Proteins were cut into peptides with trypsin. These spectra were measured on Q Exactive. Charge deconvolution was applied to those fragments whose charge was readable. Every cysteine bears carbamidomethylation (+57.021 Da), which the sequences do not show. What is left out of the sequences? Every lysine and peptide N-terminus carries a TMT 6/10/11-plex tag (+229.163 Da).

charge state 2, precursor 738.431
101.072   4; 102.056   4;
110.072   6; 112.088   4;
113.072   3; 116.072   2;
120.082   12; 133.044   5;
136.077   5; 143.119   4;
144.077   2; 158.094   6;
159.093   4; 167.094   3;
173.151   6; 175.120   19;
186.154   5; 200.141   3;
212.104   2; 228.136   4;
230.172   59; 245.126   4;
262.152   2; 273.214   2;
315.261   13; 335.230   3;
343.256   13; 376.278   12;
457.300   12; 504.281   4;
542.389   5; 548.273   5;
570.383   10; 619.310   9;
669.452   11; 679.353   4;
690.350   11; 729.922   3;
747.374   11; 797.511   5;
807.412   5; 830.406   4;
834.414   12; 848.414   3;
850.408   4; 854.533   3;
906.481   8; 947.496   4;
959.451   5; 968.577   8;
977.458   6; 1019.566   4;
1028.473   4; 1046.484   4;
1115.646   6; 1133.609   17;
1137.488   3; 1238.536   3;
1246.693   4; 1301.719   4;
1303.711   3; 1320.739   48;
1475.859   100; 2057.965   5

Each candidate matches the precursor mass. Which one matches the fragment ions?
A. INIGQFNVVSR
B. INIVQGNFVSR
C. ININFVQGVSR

It is B, INIVQGNFVSR. Matching the b and y ions to the spectrum gives 10 for A, 15 for B and 10 for C.

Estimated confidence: 99%
Peak annotations:
101.072  imm. Q
112.088  imm. R-NH3
120.082  imm. F
158.094  y1-NH3
175.120  y1
230.172  cleaved tag
245.126  y2-NH3
262.152  y2
315.261  a1
343.256  b1
457.300  b2
542.389  a3
570.383  b3
669.452  b4
679.353  y6
729.922  precursor-NH3++
797.511  b5
807.412  y7
854.533  b6
906.481  y8
968.577  b7
1019.566  y9
1115.646  b8
1133.609  y10
1475.859  precursor